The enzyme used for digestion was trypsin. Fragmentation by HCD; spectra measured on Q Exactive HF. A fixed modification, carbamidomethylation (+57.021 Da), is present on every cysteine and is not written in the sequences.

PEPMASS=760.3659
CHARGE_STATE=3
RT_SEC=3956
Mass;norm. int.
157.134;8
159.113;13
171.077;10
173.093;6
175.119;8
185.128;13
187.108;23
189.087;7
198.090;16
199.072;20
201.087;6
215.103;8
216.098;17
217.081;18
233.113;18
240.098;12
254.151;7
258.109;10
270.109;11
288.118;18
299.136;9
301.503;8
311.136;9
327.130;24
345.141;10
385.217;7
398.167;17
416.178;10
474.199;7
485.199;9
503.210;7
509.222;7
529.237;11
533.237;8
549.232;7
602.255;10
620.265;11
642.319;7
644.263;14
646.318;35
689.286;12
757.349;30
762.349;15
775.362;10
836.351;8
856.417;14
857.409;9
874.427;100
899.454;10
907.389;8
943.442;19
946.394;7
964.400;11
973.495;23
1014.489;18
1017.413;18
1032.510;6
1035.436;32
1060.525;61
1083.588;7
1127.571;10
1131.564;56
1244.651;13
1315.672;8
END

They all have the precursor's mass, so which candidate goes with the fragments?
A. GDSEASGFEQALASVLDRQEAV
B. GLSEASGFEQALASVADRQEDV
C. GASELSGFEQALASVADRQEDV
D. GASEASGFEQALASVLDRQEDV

GASEASGFEQALASVLDRQEDV, choice D. Matching the b and y ions to the spectrum gives 0 for A, 2 for B, 5 for C and 13 for D.

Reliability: 99%
Interpreted peaks:
y2	233.113
y5	646.318
y7	874.427
y8	973.495
y9	1060.525
y10	1131.564
y11	1244.651
b3	216.098
b4	345.141
b5	416.178
b6	503.210
b10	964.400
b11	1035.436
y2-H2O	215.103
y7-H2O	856.417
y7-NH3	857.409
b3-H2O	198.090
b4-H2O	327.130
b5-H2O	398.167
b6-H2O	485.199
b8-H2O	689.286
b10-H2O	946.394
AL-CO internal	157.134
SV-CO internal	159.113
EA-CO internal	173.093
AL internal	185.128
SV internal	187.108
SE-CO internal	189.087
SE-H2O internal	199.072
EA internal	201.087
SE internal	217.081
EQ-H2O internal	240.098
EQ internal	258.109
ASE-H2O internal	270.109
ASE internal	288.118
LDR internal	385.217
DRQE internal	529.237